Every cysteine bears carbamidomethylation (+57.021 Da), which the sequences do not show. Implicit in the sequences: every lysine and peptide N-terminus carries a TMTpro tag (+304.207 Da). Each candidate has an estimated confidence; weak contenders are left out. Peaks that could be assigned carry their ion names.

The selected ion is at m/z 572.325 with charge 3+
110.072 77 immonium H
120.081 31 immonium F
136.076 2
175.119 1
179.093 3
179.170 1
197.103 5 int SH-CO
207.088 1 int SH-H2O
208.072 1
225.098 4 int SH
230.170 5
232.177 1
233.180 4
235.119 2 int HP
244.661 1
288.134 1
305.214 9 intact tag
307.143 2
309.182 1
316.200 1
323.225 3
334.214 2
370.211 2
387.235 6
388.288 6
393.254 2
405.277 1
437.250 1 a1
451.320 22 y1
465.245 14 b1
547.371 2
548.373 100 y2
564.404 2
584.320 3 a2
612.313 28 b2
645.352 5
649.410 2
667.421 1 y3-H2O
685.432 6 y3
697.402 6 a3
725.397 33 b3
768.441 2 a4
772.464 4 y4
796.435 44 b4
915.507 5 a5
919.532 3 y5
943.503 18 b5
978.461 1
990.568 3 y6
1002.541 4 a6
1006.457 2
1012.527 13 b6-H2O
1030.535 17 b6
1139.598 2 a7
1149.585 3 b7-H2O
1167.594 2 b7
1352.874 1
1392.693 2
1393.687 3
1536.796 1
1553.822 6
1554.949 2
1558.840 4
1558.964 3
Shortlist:
  CFLAFSHPK (confidence 0.99)
Molecular formula: C68[13C]14H125N15[15N]4O18S
Intensity explained: 85%
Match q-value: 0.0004
Protein: Tetranectin (CLEC3B, A0A9F2Q3Q6)
Residues: 79-87
Measured neutral mass: 1713.953 Da

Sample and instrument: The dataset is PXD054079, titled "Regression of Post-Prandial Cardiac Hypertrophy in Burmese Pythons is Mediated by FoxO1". The sample analysed here came from Python bivittatus. Sample conditions: material: heart ventricle tissue; mixed: pooled feeding timepoints (TMT multiplex). Proteolysis was carried out with trypsin. These spectra were measured on Q Exactive HF-X. The software merged each recognised isotope cluster into one peak at charge 1.